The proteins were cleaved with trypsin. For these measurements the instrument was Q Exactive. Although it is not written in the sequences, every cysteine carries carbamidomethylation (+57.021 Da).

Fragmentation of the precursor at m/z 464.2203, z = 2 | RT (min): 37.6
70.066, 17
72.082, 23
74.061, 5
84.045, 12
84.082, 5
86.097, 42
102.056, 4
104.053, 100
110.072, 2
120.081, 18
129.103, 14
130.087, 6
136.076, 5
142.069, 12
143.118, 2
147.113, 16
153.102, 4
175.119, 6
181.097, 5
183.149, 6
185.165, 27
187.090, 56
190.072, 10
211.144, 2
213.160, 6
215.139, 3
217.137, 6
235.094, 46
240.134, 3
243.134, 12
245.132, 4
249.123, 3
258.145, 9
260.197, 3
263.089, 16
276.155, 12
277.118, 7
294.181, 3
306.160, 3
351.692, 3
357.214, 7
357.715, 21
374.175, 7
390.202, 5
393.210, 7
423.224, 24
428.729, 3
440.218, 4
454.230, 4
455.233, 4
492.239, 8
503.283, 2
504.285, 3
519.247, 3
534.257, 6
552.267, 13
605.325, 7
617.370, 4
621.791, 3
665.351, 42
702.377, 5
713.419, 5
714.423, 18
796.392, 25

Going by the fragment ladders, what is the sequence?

A neutral mass of 926.426 Da follows from the precursor at m/z 464.2203 with charge 2+.

y series from the C-terminal end, starting value H2O + H+ (19.018):
y1 147.113: +128.095 = K
y2 276.155: +129.042 = E
y3 423.224: +147.069 = F
y4 552.267: +129.043 = E
y5 665.351: +113.084 = L/I
y6 796.392: +131.041 = M
Last y ion to MH+: 131.04 = M

Match: MMLEFEK, calculated mass 926.424 Da. Note that the steps do not separate L from I.

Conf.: firm, 99%
Peak assignments:
84.05 → immonium E-18
84.08 → immonium K-17
86.10 → immonium L/I
102.06 → immonium E
104.05 → immonium M
120.08 → immonium F
129.10 → y1-18
130.09 → y1-17
147.11 → y1
215.14 → internal LE-28
217.14 → internal ML-28
235.09 → a2
243.13 → internal LE
245.13 → internal ML
249.12 → internal EF-28
258.15 → y2-18
263.09 → b2
276.16 → y2
277.12 → internal EF
374.18 → internal MLE
390.20 → internal LEF
423.22 → y3
519.25 → internal LEFE
534.26 → y4-18
552.27 → y4
665.35 → y5
796.39 → y6